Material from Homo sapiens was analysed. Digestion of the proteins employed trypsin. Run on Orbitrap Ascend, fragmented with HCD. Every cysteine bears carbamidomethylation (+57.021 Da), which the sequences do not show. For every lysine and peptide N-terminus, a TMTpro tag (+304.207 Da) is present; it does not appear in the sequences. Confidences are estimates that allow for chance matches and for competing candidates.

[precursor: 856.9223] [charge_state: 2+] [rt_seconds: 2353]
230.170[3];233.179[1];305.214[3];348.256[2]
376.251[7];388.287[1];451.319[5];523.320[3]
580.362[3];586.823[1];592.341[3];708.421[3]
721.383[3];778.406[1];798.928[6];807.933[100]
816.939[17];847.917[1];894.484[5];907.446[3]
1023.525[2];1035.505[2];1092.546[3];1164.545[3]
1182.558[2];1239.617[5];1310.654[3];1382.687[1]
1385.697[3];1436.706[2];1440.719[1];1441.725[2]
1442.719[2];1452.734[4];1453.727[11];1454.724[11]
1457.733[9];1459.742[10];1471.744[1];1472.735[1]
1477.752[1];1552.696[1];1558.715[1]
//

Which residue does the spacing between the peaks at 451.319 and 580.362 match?
Gap 129.043: glutamate (E), residue mass 129.043.

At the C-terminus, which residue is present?
K = lysine.

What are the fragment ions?
305.21 (tag ion), 348.26 (a1), 376.25 (b1), 451.32 (y1), 523.32 (b2), 580.36 (y2), 592.34 (b3-H3PO4), 708.42 (y3), 721.38 (b4-H3PO4), 778.41 (b5-H3PO4), 807.93 (p-H3PO4++), 847.92 (p-H2O++), 894.48 (y5), 907.45 (b6-H3PO4), 1023.53 (y6), 1035.51 (b7-H3PO4), 1092.55 (y7-H3PO4), 1164.55 (b8-H3PO4), 1239.62 (y8-H3PO4)

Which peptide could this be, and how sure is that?
1) AFS[+79.9663]EGEQEK (very high)

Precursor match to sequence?
The error is -0.9 ppm relative to the theoretical m/z of 856.9230.

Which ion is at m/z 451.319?
The identity of the m/z 451.319 peak is y1: the last residue (K), charge 1+.